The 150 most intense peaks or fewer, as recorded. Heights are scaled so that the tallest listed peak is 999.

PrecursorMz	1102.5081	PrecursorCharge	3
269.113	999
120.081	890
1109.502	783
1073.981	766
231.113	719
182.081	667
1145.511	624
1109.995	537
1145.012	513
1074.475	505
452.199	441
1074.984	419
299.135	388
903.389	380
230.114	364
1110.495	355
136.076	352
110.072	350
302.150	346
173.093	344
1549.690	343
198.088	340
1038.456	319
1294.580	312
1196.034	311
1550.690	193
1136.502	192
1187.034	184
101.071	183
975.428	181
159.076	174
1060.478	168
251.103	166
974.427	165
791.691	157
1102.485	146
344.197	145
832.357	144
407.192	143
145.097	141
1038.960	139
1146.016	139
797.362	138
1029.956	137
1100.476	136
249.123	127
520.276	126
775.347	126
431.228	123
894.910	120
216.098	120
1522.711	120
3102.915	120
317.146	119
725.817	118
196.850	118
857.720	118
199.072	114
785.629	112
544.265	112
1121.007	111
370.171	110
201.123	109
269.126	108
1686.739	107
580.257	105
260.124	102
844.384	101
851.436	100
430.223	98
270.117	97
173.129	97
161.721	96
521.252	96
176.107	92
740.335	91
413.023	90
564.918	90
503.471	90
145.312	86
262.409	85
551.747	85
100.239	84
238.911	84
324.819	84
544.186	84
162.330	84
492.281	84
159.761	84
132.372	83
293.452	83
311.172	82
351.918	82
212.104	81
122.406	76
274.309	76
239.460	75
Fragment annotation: 182.08 [y1] | 269.11 [y2] | 430.22 [b4] | 544.27 [b5] | 832.36 [b7] | 903.39 [b8] | 452.20 [b8^2+] | 974.43 [b9] | 551.75 [b10^2+] | 580.26 [b11^2+] | 725.82 [b13^2+] | 1549.69 [b14] | 775.35 [b14^2+] | 1686.74 [b15] | 1038.46 [b20^2+] | 1073.98 [b21^2+] | 1109.50 [b22^2+] | 1145.01 [b23^2+] | 251.10 [y2-H2O] | 1029.96 [b20-NH3^2+] | 1100.48 [b22-H2O^2+] | 1136.50 [b23-NH3^2+] | 1187.03 [b24-NH3^2+] | 1294.58 [b26-NH3^2+] | 145.10 [int. AT-CO] | 159.08 [int. TG] | 173.09 [int. AT] | 173.13 [int. SL-CO] | 198.09 [int. QS-H2O] | 201.12 [int. SL] | 212.10 [int. TQ-H2O] | 216.10 [int. QS] | 230.11 [int. TQ] | 231.11 [int. FT-H2O] | 249.12 [int. FT] | 260.12 [int. TAS] | 299.14 [int. TQS-H2O] | 317.15 [int. TQS] | 407.19 [int. FTAS] | 101.07 [imm. Q] | 110.07 [imm. H] | 120.08 [imm. F] | 136.08 [imm. Y] | 270.12 [y2 iso1] | 975.43 [b9 iso1] | 1038.96 [b20^2+ iso1] | 1074.48 [b21^2+ iso1] | 1074.98 [b21^2+ iso2] | 1110.00 [b22^2+ iso1] | 1110.50 [b22^2+ iso2] | 1145.51 [b23^2+ iso1] | 1146.02 [b23^2+ iso2] | 1550.69 [b14 iso1]
Best candidate: RAMANC(cam)QAAQGQYVHTGSSGAAATQSLFTASY (firm)
Theoretical neutral mass: 3304.4990 Da
Matched intensity: 76%
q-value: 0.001
Protein: Fructose-bisphosphate aldolase B (Aldob, Q91Y97)
Protein's organism: Mus musculus
Specificity: one end was not made by the enzyme
Residues whose order the peaks leave open: R1-A4, C6-Q7, Q12-Y13, T16-G20, T24-A30

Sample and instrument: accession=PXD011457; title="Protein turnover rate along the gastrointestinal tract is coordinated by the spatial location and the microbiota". Species: Mus musculus. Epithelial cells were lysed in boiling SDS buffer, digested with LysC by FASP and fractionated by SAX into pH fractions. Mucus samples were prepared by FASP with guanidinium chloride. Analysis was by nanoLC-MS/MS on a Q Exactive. Sample details: fraction: SAX fraction pH 11. Precursors were fragmented using HCD.